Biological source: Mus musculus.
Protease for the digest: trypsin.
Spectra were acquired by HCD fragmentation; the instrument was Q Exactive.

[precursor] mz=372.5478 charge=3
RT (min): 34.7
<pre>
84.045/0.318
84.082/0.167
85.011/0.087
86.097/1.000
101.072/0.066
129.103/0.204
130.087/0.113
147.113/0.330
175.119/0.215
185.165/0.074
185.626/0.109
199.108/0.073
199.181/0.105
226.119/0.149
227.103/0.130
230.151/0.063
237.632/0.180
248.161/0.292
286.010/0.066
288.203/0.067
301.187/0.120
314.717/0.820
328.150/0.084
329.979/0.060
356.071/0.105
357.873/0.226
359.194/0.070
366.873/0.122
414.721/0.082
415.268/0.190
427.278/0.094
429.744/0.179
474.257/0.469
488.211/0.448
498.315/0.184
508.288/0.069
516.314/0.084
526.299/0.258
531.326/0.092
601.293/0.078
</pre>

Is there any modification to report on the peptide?
The answer is no.

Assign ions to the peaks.
86.097 [immonium L/I], 175.119 [y1], 288.203 [y2], 314.717 [y5++], 366.873 [p-NH3+++], 414.721 [b7++], 427.278 [y3-NH3], 429.744 [y7++], 488.211 [b4], 498.315 [y4-NH3], 601.293 [b5]

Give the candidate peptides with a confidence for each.
TRDDLARLR
P(correct): 99%

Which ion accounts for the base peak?
The peak at m/z 86.097 belongs to immonium L/I, i.e. the immonium ion of leucine or isoleucine.

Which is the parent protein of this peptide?
Glutathione S-transferase A3 (Gsta3, P30115), residues 37 to 45.